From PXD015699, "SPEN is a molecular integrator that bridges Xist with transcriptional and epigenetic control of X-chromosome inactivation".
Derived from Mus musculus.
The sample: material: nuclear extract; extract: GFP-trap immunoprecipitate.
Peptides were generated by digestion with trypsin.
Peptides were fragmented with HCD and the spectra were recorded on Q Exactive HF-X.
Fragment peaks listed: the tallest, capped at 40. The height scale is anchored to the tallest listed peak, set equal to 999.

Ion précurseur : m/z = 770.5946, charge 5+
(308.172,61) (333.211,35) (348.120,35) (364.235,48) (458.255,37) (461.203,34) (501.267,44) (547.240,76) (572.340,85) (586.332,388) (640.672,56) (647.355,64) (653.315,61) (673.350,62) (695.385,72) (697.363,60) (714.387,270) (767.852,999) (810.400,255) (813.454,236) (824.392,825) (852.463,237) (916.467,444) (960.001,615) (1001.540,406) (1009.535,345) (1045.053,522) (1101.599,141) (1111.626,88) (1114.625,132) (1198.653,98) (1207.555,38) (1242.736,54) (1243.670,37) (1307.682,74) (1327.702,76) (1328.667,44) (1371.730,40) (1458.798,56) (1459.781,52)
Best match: IGHTGMETEHIVDNILAVSEMLSEKLPEKWQSVK
Conf.: 0.90
Chemical formula: C169H274N44O54S2 | Theoretical neutral mass: 3847.9488 Da | Error: -3.2 ppm | Protein match: Ribosomal L1 domain-containing protein 1 (Rsl1d1, Q8BVY0) | Protein positions: 215-248 | Precursor neutral mass: 3847.937 Da | Residues whose order the peaks leave open: I1-H3, T4-H10, I11-V12, D13-N14, S19-L22, S23-E24, P27-K29, W30-Q31, S32-K34
Fragment assignments:
(308.172,61) [b3] (333.211,35) [y3] (348.120,35) [internal SEM] (364.235,48) [none] (458.255,37) [none] (461.203,34) [none] (501.267,44) [none] (547.240,76) [b10 2+] (572.340,85) [none] (586.332,388) [none] (640.672,56) [none] (647.355,64) [y5] (653.315,61) [b12 2+] (673.350,62) [none] (695.385,72) [none] (697.363,60) [none] (714.387,270) [none] (767.852,999) [b14 2+] (810.400,255) [none] (813.454,236) [none] (824.392,825) [b15 2+] (852.463,237) [none] (916.467,444) [b17 2+] (960.001,615) [y16 2+] (1001.540,406) [y8] (1009.535,345) [y17 2+] (1045.053,522) [y18 2+] (1101.599,141) [y19 2+] (1111.626,88) [none] (1114.625,132) [y9] (1198.653,98) [none] (1207.555,38) [none] (1242.736,54) [y10] (1243.670,37) [none] (1307.682,74) [none] (1327.702,76) [none] (1328.667,44) [none] (1371.730,40) [none] (1458.798,56) [y12] (1459.781,52) [none]